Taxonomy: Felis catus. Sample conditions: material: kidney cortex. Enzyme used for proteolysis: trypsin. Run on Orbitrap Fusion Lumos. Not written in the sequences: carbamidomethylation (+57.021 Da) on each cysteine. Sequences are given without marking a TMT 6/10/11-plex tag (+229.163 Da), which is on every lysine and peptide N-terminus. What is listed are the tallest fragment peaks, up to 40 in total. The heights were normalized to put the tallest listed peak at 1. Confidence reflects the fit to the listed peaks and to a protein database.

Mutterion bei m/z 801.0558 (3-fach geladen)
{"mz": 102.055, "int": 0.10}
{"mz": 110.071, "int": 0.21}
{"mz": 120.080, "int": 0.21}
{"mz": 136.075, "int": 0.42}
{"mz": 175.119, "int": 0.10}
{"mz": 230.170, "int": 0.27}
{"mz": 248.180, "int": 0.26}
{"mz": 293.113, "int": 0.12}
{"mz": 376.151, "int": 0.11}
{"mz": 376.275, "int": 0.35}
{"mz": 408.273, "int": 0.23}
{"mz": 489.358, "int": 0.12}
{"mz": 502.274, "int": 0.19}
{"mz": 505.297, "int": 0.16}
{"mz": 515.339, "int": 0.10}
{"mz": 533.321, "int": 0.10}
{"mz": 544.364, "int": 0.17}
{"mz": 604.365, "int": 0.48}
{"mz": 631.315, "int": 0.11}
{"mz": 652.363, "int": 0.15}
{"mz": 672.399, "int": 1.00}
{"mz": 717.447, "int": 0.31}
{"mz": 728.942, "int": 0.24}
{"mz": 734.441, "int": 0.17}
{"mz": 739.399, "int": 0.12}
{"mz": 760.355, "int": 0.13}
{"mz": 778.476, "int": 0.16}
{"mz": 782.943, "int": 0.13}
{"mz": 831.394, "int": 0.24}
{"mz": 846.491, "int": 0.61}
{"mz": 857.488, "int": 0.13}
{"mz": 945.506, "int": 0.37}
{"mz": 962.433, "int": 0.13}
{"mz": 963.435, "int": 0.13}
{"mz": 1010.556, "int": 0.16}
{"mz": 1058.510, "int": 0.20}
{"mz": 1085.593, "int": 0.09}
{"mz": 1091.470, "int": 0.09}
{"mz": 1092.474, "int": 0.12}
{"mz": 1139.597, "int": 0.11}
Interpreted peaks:
mz,ion
102.055,E immonium
120.080,F immonium
136.075,Y immonium
175.119,y1
230.170,intact tag
502.274,y4
505.297,b3
604.365,b4
631.315,y5
717.447,b5
760.355,y6
831.394,y7
846.491,b6
962.433,y8
963.435,y8 isotope
1091.470,y9
1092.474,y9 isotope
Putative IDs: {"GFAVLEYETAEMAEEAQQR": "99%"}
Mods: only the fixed ones; Formula: C101[13C]4H162N25[15N]O36S; Monoisotopic mass: 2400.1470 Da; Intensity explained: 44%; Backbone bonds with an ion: 11 of 18; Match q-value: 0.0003; Order taken from the database: G1-A3, Y7-A10, A16-Q18